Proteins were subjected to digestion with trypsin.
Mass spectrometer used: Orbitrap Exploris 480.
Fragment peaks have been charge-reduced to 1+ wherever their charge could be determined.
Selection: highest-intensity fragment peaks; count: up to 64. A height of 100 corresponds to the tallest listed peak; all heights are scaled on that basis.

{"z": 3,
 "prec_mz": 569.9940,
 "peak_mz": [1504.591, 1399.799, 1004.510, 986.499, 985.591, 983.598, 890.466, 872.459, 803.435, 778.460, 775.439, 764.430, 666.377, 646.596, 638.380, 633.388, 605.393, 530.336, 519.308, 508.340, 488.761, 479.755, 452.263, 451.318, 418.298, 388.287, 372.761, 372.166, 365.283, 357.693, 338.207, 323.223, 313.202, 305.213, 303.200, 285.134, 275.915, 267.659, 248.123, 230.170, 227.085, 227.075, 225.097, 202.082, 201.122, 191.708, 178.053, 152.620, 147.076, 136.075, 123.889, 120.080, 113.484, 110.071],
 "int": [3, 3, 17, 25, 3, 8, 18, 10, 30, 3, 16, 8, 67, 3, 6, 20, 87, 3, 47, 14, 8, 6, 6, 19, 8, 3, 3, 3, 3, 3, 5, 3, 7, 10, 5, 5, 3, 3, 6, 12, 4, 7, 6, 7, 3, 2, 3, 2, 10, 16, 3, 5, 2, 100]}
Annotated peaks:
451.32: y1 +K(+304.21)
508.34: y2 +G
605.39: y3 +P
303.20: y3²⁺
519.31: b2 +(+304.21)-VD
666.38: b3 +F
803.44: b4 +H
890.47: b5 +S
1004.51: b6 +N
872.46: b5-H2O
986.50: b6-H2O
638.38: a3
775.44: a4
202.08: int. SN
225.10: int. HS
285.13: int. FH
372.17: int. FHS
110.07: Imm-H
120.08: Imm-F
305.21: cleaved tag
Match: (+304.21)-VDFHSNVPGK(+304.21)
ID confidence: 99%
PTMs: a TMTpro tag on the N-terminus and a TMTpro tag on K10; Elemental formula: C65[13C]14H124N16[15N]4O21; Precursor error: +0.0 ppm; Intensity explained: 73%; Backbone bonds with an ion: 8 of 9; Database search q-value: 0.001; Precursor neutral mass: 1706.960 Da; Order not shown by the fragments: V1-D2